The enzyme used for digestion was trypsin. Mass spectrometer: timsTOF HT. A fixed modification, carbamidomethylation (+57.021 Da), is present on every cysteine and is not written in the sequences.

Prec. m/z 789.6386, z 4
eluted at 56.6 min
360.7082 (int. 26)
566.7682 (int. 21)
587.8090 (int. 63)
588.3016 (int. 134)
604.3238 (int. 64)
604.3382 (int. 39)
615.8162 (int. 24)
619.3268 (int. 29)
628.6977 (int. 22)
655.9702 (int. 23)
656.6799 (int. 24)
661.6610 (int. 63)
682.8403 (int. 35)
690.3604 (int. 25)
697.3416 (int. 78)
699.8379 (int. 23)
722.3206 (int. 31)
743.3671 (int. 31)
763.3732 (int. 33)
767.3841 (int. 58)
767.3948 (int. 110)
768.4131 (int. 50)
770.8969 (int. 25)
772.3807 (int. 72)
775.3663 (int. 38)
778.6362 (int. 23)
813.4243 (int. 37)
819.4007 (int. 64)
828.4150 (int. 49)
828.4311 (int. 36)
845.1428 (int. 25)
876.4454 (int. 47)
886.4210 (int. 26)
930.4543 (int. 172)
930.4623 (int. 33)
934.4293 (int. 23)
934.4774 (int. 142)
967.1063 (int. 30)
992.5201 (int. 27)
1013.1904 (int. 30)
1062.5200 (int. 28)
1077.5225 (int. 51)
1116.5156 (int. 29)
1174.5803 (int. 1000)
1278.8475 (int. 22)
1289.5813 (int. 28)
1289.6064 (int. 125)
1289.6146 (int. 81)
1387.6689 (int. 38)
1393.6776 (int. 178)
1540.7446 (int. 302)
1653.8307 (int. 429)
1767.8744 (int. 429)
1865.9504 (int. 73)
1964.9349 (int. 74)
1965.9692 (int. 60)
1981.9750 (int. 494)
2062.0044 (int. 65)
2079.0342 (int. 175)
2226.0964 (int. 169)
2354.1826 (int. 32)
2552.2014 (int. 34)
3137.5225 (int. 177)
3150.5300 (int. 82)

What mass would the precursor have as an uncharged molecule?
The calculation (m/z − 1.00728) × 4 returns 3154.525 Da.

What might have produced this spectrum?
KAANSFAEDKPAYFLNVDPFYYIQTDK
Estimated probability: 0.99

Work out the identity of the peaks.
604.3238 y5
615.8162 b12 2+
619.3268 b6
690.3604 b7
697.3416 b13 2+
767.3948 y6
819.4007 b8
930.4543 y7
934.4293 b9
1062.5200 b10
1077.5225 y8
1174.5803 y9
1289.6064 y10
1393.6776 b13
1540.7446 b14
1653.8307 b15
1767.8744 b16
1964.9349 b18-NH3
1981.9750 b18
2062.0044 b19-NH3
2079.0342 b19
2226.0964 b20
2552.2014 b22